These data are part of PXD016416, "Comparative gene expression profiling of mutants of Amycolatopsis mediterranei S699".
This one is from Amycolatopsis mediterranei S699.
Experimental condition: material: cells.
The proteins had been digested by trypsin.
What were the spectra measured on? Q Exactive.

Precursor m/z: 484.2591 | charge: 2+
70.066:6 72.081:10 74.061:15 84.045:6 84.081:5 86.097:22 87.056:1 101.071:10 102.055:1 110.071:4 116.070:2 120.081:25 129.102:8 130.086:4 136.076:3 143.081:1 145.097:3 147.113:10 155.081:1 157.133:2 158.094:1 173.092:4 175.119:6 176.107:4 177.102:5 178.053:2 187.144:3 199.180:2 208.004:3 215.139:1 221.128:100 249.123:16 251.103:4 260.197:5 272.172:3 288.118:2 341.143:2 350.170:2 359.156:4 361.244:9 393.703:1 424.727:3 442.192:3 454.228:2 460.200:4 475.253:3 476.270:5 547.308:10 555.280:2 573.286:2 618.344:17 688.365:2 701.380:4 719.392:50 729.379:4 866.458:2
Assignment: TFTAADTLK (prob. 99%)
Modified residues: none
Formula: C43H70N10O15
Monoisotopic mass: 966.5022 Da
Error: +1.5 ppm
Explained intensity: 77%
Bond coverage: 8 of 8
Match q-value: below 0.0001
Species: Amycolatopsis mediterranei
Measured neutral mass: 966.504 Da
Residues the ladder does not order: none
Fragment assignments: 147.113: y1; 260.197: y2; 361.244: y3; 476.270: y4; 547.308: y5; 618.344: y6; 719.392: y7; 866.458: y8; 249.123: b2; 350.170: b3; 129.102: y1-H2O; 130.086: y1-NH3; 701.380: y7-H2O; 424.727: y8-H2O++; 74.061: a1; 221.128: a2; 475.253: p-H2O++; 143.081: int(AA); 145.097: int(TA-CO); 155.081: int(TA-H2O); 173.092: int(TA); 187.144: int(TL-CO); 215.139: int(TL); 288.118: int(ADT); 359.156: int(TAAD); 84.081: immonium K-NH3; 86.097: immonium L/I; 120.081: immonium F